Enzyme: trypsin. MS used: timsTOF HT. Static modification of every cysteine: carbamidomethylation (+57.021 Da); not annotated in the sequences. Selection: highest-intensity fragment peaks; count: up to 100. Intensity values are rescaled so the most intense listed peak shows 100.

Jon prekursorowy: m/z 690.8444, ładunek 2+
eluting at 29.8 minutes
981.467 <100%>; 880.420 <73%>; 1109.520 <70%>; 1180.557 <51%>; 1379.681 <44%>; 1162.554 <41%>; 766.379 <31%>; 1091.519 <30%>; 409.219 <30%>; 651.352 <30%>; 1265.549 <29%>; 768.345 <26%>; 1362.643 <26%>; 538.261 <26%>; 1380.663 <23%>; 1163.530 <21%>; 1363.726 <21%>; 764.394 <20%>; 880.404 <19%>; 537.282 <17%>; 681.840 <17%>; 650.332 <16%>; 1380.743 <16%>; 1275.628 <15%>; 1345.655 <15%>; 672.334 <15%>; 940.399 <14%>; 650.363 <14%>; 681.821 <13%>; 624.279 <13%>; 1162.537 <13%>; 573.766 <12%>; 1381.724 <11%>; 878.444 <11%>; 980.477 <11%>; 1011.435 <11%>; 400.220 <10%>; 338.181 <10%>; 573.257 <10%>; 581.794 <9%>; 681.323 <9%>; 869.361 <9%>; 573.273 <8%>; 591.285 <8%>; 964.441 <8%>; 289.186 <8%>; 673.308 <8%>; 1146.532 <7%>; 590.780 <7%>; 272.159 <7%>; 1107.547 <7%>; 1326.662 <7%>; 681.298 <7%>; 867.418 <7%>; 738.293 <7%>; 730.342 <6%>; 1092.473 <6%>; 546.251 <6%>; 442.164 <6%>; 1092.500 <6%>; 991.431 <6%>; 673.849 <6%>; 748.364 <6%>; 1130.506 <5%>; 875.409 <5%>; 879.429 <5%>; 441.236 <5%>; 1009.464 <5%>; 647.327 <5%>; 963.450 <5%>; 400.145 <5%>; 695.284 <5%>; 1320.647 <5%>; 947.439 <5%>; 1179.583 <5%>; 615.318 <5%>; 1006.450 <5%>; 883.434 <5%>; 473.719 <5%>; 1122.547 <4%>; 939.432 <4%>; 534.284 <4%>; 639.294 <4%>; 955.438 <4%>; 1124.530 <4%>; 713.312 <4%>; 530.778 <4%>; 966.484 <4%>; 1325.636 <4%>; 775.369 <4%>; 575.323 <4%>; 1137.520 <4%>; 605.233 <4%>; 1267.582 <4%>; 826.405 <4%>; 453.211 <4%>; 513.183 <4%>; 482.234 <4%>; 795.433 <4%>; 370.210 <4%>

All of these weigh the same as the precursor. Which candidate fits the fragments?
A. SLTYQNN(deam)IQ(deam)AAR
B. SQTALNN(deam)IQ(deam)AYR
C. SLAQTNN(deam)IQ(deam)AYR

Option C.

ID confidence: 0.95
Ion assignments: 981.467 y8; 880.420 y7; 1109.520 y9; 1180.557 y10; 1162.554 y10-H2O; 766.379 y6; 1091.519 y9-H2O; 409.219 y3; 651.352 y5; 538.261 y4; 1163.530 y10-NH3; 681.840 parent-H2O++; 1275.628 y11-H2O; 400.220 b4; 338.181 y2; 591.285 y10++ isotope; 964.441 y8-NH3; 590.780 y10++; 272.159 b3; 730.342 b7; 546.251 y9-H2O++; 1092.500 y9-NH3; 647.327 y11++; 963.450 y8-H2O; 615.318 b6; 955.438 b9-NH3; 713.312 b7-NH3; 826.405 b8-NH3; 482.234 y8-H2O++